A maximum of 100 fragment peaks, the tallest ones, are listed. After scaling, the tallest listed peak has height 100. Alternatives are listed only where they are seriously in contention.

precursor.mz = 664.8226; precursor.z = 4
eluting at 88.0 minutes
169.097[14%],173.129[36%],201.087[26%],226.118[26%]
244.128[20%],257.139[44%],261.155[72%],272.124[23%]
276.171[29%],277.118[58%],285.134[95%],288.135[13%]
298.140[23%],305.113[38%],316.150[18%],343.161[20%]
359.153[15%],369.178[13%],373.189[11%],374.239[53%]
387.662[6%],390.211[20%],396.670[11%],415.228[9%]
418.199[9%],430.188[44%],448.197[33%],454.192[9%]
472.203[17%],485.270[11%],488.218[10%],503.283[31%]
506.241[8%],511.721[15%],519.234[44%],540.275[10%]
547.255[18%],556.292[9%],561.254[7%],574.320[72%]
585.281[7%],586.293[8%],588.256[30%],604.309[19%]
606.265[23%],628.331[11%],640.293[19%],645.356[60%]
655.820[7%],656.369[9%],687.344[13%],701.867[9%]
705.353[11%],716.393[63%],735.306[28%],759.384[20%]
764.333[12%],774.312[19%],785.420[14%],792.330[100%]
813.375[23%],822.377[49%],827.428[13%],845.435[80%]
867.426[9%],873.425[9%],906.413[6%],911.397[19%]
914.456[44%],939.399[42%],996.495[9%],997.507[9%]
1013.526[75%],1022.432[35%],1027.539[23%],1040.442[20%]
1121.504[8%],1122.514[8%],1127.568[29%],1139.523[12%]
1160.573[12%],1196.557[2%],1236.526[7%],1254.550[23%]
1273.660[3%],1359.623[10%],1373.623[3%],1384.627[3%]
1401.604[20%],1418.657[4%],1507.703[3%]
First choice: HFYASEGFTVDFKNPAEAAAEINK
Confidence: 99%
Formula: C121H174N30O38
Calculated monoisotopic mass: 2655.2605 Da
Bond coverage: 20 of 23
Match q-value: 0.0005
Source protein: Alpha-1-antitrypsin homolog (LOC106608112, A0A1S3SAE4)
Position in protein: 168-191
Organism: Salmo salar
Measured neutral mass: 2655.261 Da
Residues whose order the peaks leave open: H1-F2, P15-A16, N23-K24
Fragment matches:
261.155	y2
374.239	y3
503.283	y4
574.320	y5
645.356	y6
716.393	y7
845.435	y8
1013.526	y10
1127.568	y11
628.331	y12++
701.867	y13++
759.384	y14++
285.134	b2
448.197	b3
519.234	b4
606.265	b5
735.306	b6
792.330	b7
396.670	b7++
939.399	b8
1040.442	b9
1139.523	b10
1254.550	b11
1401.604	b12
822.377	b14++
244.128	y2-NH3
485.270	y4-H2O
827.428	y8-H2O
996.495	y10-NH3
430.188	b3-H2O
588.256	b5-H2O
359.153	b6-H2O++
774.312	b7-H2O
387.662	b7-H2O++
1022.432	b9-H2O
511.721	b9-H2O++
1121.504	b10-H2O
561.254	b10-H2O++
1236.526	b11-H2O
813.375	b14-H2O++
257.139	a2
764.333	a7
1373.623	a12
169.097	internal-PA
201.087	internal-AE
272.124	internal-AEA
276.171	internal-FK
298.140	internal-PAE
316.150	internal-TVD
343.161	internal-AEAA
369.178	internal-PAEA
390.211	internal-FKN
1122.514	b10-H2O isotope

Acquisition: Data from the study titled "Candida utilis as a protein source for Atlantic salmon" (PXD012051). The sample originates from Salmo salar. Recorded for this sample: material: blood plasma. Protein digestion was performed with trypsin. Measurements were performed with Q Exactive as the instrument.